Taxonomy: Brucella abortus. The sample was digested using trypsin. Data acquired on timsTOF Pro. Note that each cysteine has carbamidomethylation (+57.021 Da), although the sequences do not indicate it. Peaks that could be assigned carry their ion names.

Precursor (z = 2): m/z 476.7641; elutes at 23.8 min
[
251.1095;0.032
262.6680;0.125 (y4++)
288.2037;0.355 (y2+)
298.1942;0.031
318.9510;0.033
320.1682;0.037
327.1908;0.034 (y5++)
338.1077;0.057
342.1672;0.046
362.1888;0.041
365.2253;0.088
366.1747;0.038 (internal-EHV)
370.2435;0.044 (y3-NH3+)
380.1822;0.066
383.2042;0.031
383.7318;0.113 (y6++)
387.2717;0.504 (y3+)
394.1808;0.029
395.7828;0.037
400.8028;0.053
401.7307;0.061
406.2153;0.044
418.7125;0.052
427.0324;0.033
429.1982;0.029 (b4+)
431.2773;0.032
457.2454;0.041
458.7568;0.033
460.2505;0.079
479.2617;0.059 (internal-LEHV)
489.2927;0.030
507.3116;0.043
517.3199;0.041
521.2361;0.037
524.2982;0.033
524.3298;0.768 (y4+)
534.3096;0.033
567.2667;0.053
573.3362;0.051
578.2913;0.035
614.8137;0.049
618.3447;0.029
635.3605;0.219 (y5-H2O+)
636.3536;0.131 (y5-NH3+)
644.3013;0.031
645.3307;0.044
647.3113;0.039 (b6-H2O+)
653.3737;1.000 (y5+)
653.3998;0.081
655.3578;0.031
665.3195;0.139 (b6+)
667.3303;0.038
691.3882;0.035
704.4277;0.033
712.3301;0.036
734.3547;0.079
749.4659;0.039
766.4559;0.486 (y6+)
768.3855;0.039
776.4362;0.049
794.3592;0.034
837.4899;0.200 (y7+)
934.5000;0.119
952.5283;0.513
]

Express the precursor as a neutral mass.
951.514 Da, found by subtracting 1.00728 from the m/z and multiplying the difference by 2.

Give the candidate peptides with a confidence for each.
DALEHVLR
Confidence in the match: 99%
Runners-up: n/a

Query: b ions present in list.
b4 and b6.

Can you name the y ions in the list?
y2, y3, y4, y5, y6 and y7.